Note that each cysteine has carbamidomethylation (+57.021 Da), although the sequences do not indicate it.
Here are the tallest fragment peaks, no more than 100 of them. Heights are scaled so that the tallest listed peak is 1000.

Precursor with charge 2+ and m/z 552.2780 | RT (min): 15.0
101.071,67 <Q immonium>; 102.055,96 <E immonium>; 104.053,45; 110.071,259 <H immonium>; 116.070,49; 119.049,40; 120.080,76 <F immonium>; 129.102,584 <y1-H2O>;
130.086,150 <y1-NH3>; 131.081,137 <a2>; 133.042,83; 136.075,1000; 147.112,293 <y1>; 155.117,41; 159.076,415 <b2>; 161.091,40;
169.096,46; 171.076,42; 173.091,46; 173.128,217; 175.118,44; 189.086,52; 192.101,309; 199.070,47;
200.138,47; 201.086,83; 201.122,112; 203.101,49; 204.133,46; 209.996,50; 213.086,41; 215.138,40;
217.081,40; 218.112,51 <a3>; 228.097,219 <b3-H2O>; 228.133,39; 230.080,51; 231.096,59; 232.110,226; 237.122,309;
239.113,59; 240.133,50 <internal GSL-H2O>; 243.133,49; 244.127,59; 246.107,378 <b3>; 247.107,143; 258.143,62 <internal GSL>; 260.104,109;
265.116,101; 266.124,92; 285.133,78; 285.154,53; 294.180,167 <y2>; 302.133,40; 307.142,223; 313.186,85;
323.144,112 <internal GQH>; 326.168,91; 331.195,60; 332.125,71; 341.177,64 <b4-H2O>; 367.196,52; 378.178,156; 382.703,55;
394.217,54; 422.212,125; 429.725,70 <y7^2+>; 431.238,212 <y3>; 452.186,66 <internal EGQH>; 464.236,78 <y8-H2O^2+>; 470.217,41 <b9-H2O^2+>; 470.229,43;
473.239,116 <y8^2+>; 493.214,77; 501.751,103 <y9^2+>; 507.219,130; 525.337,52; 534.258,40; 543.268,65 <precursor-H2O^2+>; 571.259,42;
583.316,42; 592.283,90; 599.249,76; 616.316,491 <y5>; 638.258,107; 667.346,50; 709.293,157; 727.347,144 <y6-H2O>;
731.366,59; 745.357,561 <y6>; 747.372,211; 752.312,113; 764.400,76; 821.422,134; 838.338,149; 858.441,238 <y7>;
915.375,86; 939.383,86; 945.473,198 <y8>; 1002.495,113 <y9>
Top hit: TGSLEGQHFK (0.99)
Modified residues: none | Intensity explained: 45% | Peptide ends: one end was not made by the enzyme | Order taken from the database: G6-Q7

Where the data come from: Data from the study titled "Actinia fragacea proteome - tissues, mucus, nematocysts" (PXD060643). The sample originates from Actinia fragacea. The sample: extract: SDT buffer protein extract, trypsin digest. Protein digestion was performed with trypsin. MS used: Q Exactive HF.